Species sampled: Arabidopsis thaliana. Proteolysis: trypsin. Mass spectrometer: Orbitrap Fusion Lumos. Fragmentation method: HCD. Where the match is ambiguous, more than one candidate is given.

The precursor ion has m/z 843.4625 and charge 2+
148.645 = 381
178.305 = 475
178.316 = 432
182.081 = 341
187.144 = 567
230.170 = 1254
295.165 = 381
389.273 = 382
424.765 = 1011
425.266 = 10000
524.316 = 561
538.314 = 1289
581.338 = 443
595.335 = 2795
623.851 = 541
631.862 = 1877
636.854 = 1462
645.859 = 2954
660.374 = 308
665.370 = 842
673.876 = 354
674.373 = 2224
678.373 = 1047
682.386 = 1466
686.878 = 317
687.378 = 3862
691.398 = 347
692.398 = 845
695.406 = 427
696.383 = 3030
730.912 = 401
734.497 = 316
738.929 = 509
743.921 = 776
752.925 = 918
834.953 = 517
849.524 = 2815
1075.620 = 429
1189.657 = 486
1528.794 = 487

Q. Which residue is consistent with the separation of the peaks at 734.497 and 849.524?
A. With a residue mass of 115.027, aspartate (D) matches the gap of 115.027.

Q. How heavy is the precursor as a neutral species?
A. Using (m/z − 1.00728) × 2, the mass is 1684.910 Da.

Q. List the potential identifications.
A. [TMT6plex]-FK[TMT6plex]DPENTTLY
Confidence: almost certain, 99%

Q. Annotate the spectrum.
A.
* 182.081 = y1
* 230.170 = cleaved tag
* 295.165 = y2
* 538.314 = b5 2+
* 595.335 = b6 2+
* 636.854 = b7-H2O 2+
* 645.859 = b7 2+
* 687.378 = b8-H2O 2+
* 696.383 = b8 2+
* 734.497 = b2
* 743.921 = b9-H2O 2+
* 752.925 = b9 2+
* 834.953 = prec-NH3 2+
* 849.524 = b3
* 1075.620 = b5
* 1189.657 = b6

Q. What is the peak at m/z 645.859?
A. m/z 645.859 represents b7 2+, namely the first 7 residues (FKDPENT), charge 2+.

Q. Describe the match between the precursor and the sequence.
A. Taking 843.4612 as the calculated m/z, the error equals +1.6 ppm.

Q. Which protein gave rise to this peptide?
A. Rhodanese-like domain-containing protein 4, chloroplastic (STR4, Q9M158), residues 195 to 204; it is shared, with other genes numbering 4.